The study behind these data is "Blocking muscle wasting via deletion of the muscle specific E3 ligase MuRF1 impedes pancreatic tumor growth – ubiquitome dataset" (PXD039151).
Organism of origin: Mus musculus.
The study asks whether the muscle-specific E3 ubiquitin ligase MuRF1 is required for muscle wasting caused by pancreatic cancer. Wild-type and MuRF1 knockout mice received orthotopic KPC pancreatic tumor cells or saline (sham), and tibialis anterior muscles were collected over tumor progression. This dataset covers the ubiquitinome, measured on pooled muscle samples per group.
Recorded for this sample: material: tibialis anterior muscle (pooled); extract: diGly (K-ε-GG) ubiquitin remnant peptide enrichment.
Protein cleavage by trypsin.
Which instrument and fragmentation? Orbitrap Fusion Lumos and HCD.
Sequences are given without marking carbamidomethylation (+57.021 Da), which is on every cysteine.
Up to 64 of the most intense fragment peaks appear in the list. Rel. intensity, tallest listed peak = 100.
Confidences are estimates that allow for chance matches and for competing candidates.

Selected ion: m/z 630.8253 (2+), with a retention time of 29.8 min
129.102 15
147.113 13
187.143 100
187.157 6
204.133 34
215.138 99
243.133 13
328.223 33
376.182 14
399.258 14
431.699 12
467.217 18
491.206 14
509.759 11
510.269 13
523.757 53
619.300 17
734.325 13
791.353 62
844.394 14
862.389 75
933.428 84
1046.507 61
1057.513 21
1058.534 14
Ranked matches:
  TLLAAGDKDGDGK - 0.99
Mods: none; Formula: C52H89N15O21; Calculated monoisotopic mass: 1259.6357 Da; Explained intensity: 91%; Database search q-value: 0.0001; Taxon: Mus musculus; Residues whose order the peaks leave open: T1-L2, G10-D11
Peak labels: 147.11 -> y1 | 204.13 -> y2 | 376.18 -> y4 | 491.21 -> y5 | 619.30 -> y6 | 734.33 -> y7 | 791.35 -> y8 | 862.39 -> y9 | 431.70 -> y9 2+ | 933.43 -> y10 | 467.22 -> y10 2+ | 1046.51 -> y11 | 523.76 -> y11 2+ | 215.14 -> b2 | 328.22 -> b3 | 399.26 -> b4 | 1057.51 -> b11 | 129.10 -> y1-H2O | 187.14 -> a2